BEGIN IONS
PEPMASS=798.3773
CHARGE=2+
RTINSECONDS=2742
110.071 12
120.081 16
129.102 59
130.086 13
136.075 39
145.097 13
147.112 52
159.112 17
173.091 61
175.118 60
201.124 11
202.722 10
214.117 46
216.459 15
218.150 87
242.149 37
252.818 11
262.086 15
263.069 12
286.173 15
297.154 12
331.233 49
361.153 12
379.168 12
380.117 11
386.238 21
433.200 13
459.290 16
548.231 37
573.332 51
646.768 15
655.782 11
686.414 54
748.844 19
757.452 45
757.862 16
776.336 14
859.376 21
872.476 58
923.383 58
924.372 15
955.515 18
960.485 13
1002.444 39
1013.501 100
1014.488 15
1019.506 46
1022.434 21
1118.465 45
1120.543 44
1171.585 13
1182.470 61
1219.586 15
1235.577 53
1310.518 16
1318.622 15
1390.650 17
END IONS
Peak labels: y(1)-18 (129.102), y(1)-17 (130.086), y(1) (147.112), y(2)-17 (201.124), b(2) (214.117), y(2) (218.150), b(3)-64 (297.154), y(3) (331.233), b(3) (361.153), y(4) (459.290), y(5) (573.332), y(6) (686.414), y(13)^2+ (748.844), y(7) (757.452), y(8) (872.476), y(9)-64 (955.515), y(9) (1019.506), y(10) (1120.543), y(11)-64 (1171.585), y(11) (1235.577), y(12)-64 (1318.622)
First choice: VNM(ox)DTM(ox)DALNQIAK, high
Mods: oxidation on M3 and oxidation on M6
Elemental formula: C64H110N18O25S2
Calculated mass: 1594.7331 Da
Error: +4.4 ppm
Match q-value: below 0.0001
From protein: Pseudouridylate synthase 7 homolog (A0A7M7G4L4)
Residues: 233-246
Organism: Nasonia vitripennis
Observed mass: 1594.740 Da

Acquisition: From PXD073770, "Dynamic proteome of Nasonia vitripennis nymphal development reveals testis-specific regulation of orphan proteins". Sample organism: Nasonia vitripennis. Digestion protease: trypsin. For these measurements the instrument was Q Exactive HF.